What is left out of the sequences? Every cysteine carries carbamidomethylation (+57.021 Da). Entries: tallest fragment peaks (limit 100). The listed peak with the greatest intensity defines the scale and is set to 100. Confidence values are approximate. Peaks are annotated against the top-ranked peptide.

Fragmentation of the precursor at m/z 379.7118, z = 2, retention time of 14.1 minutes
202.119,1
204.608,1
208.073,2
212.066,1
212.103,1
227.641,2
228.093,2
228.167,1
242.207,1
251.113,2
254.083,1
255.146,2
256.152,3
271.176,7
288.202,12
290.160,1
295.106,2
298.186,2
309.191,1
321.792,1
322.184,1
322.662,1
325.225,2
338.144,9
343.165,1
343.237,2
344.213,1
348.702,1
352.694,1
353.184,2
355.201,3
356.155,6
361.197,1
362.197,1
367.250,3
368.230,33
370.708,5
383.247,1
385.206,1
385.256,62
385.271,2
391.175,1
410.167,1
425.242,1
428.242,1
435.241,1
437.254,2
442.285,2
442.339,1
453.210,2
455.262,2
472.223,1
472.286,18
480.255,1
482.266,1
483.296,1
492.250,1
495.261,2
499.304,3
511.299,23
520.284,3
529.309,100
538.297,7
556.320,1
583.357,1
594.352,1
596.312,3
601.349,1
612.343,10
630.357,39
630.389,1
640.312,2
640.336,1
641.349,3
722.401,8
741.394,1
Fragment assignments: a2 at 202.119, b2-H2O at 212.103, y4-H2O++ at 227.641, y5-H2O++ at 256.152, y2-NH3 at 271.176, y2 at 288.202, internal-GSPI at 355.201, b4-H2O at 356.155, y3-NH3 at 368.230, precursor-H2O++ at 370.708, y3 at 385.256, b5-H2O at 453.210, y4-NH3 at 455.262, y4 at 472.286, y5-H2O at 511.299, y5 at 529.309, y6-H2O at 612.343, y6 at 630.357
Rank 1: QTGSPIR [confident, 99%]
Modified residues: none | Calculated mass: 757.4083 Da | Intensity explained: 75% | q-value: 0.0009 | Source protein: Large ribosomal subunit protein uL30 (rpmD, B8H4F2) | Residues: 11-17 | Species: Caulobacter vibrioides

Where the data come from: The sample originates from Caulobacter vibrioides NA1000. The sample: strain: NA1000; material: whole cells. The digestion used trypsin. MS used: timsTOF Pro.